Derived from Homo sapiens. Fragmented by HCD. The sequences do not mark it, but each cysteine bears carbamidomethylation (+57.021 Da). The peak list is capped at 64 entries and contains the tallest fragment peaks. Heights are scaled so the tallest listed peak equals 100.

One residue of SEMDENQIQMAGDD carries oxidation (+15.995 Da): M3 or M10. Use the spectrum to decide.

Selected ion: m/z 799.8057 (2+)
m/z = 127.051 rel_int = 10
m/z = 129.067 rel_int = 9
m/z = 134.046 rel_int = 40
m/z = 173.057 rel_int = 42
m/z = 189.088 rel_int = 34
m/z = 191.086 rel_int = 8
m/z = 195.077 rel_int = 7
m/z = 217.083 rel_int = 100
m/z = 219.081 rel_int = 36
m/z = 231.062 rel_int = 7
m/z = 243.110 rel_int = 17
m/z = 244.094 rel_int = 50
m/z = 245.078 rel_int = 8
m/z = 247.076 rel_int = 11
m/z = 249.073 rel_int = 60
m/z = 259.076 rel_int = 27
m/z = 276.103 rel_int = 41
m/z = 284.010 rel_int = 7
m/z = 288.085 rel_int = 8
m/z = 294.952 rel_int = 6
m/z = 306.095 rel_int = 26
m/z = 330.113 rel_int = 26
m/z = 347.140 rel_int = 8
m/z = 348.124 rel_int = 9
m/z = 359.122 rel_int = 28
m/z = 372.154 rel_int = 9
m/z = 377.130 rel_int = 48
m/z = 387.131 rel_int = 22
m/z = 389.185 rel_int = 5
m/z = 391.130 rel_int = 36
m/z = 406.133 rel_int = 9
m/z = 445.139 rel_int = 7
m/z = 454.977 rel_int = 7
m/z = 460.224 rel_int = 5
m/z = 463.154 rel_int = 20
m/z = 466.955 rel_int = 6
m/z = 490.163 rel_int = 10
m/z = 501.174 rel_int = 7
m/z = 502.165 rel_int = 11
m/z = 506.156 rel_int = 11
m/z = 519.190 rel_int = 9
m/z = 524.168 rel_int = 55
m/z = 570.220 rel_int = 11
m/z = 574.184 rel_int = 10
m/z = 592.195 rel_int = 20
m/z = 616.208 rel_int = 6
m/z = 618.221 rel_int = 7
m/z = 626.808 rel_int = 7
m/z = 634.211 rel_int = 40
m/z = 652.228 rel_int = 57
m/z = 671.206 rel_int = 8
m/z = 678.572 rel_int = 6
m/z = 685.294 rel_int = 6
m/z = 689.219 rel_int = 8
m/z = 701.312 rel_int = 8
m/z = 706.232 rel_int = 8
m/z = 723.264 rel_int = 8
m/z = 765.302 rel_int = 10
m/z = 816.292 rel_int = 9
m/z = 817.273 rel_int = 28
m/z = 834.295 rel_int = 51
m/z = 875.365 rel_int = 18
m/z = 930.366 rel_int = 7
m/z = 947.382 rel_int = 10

Ion(s) y(5) at 524.168, y(6) at 652.228 and b(7) at 834.295: match for M10, no match for M3. With the modification at M10, the peptide reads SEMDENQIQM(ox)AGDD.

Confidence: 99%
Annotated peaks:
m/z 134.046: y(1)
m/z 249.073: y(2)
m/z 306.095: y(3)
m/z 377.130: y(4)
m/z 524.168: y(5)
m/z 652.228: y(6)
m/z 217.083: b(2)
m/z 348.124: b(3)
m/z 463.154: b(4)
m/z 592.195: b(5)
m/z 706.232: b(6)
m/z 834.295: b(7)
m/z 947.382: b(8)
m/z 231.062: y(2)-18
m/z 288.085: y(3)-18
m/z 359.122: y(4)-18
m/z 506.156: y(5)-18
m/z 634.211: y(6)-18
m/z 701.312: y(7)-64
m/z 875.365: y(8)-18
m/z 330.113: b(3)-18
m/z 445.139: b(4)-18
m/z 574.184: b(5)-18
m/z 689.219: b(6)-17
m/z 816.292: b(7)-18
m/z 817.273: b(7)-17
m/z 930.366: b(8)-17
m/z 189.088: a(2)
m/z 129.067: int. AG
m/z 173.057: int. GD
m/z 191.086: int. M(ox)A-28
m/z 219.081: int. M(ox)A
m/z 243.110: int. NQ
m/z 244.094: int. EN
m/z 245.078: int. DE
m/z 247.076: int. MD
m/z 276.103: int. QM(ox)
m/z 347.140: int. QM(ox)A
m/z 372.154: int. ENQ
m/z 389.185: int. IQM(ox)
m/z 391.130: int. M(ox)AGD
m/z 460.224: int. IQM(ox)A
m/z 490.163: int. MDEN